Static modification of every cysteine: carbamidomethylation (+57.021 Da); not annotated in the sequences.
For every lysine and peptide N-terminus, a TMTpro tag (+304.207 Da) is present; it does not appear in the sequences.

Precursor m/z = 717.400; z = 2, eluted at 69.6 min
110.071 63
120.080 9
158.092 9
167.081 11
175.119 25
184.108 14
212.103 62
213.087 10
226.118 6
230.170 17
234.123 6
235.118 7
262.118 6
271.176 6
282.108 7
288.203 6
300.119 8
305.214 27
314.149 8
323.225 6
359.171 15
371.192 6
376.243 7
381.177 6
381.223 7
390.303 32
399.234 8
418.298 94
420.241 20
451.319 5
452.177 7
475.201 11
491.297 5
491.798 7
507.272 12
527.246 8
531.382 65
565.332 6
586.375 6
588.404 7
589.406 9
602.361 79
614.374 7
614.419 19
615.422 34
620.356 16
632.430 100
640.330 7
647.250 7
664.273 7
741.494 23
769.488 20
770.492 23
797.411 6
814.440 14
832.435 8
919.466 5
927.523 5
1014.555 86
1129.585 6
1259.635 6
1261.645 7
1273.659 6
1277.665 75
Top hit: N[Deamidated]SLPDSVQIR (0.99)
Molecular formula: C55[13C]7H105N15[15N]2O21 | Calculated monoisotopic mass: 1432.7846 Da | Bonds covered: 7 of 9 | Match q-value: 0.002 | Protein: Eukaryotic translation initiation factor 6 (Eif6, O55135) | Measured neutral mass: 1432.785 Da | Stretches of unproven order: P4-D5, V7-Q8
Peak annotations: 175.119: y1, 288.203: y2, 602.361: y5, 814.440: y7, 927.523: y8, 1014.555: y9, 420.241: b1, 507.272: b2, 620.356: b3, 832.435: b5, 919.466: b6, 158.092: y1-NH3, 271.176: y2-NH3, 399.234: y3-NH3, 797.411: y7-NH3, 282.108: int(PDS-H2O), 300.119: int(PDS), 527.246: int(PDSVQ), 640.330: int(PDSVQI), 305.214: tag ion

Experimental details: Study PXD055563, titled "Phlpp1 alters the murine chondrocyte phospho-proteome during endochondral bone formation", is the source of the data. Source species: Mus musculus. Recorded for this sample: material: chondrocytes; extract: total protein (unenriched); fraction: 06. Proteins were cut into peptides with trypsin. The mass spectrometer was Orbitrap Fusion Lumos.